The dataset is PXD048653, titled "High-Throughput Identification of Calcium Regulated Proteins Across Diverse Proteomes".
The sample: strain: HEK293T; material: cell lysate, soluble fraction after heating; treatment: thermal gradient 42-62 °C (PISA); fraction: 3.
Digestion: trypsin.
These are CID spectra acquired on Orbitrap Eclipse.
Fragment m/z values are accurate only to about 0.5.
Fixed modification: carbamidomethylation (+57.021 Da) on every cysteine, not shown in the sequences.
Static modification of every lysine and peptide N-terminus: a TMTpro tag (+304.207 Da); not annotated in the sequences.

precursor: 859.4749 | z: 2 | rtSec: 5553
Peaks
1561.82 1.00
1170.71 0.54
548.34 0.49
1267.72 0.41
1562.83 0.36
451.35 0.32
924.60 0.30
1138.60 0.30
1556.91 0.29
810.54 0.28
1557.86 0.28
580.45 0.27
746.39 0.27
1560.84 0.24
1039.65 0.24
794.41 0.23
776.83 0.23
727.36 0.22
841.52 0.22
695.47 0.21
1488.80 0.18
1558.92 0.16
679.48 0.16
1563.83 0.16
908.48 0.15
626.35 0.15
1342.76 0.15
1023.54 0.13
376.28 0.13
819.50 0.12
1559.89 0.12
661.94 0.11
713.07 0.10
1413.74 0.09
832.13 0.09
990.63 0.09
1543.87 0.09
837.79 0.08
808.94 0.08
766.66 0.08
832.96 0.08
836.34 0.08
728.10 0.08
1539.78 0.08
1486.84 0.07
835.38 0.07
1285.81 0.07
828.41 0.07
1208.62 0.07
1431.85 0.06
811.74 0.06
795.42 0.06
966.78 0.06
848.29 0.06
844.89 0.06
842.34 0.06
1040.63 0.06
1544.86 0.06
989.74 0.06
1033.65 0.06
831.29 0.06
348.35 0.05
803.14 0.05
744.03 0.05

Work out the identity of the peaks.
m/z 451.35: y1 +K
m/z 580.45: y2 +E
m/z 679.48: y3 +V
m/z 810.54: y4 +M
m/z 924.60: y5 +N
m/z 1023.54: y6 +V
m/z 1170.71: y7 +F
m/z 1285.81: y8 +D
m/z 1342.76: y9 +G
m/z 376.28: b1 +A
m/z 548.34: b3 +GD
m/z 695.47: b4 +F
m/z 794.41: b5 +V
m/z 908.48: b6 +N
m/z 1039.65: b7 +M
m/z 1138.60: b8 +V
m/z 1267.72: b9 +E
m/z 348.35: a1
m/z 795.42: b5 M+1
m/z 1040.63: b7 M+1

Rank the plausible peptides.
  AGDFVNMVEK, probability 99%

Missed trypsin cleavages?
No.

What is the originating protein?
60 kDa heat shock protein, mitochondrial (HSPD1, P10809), residues 507 to 516.

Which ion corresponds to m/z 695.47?
The peak at m/z 695.47 is assigned to b4, which represents the first 4 residues (AGDF), charge 1+.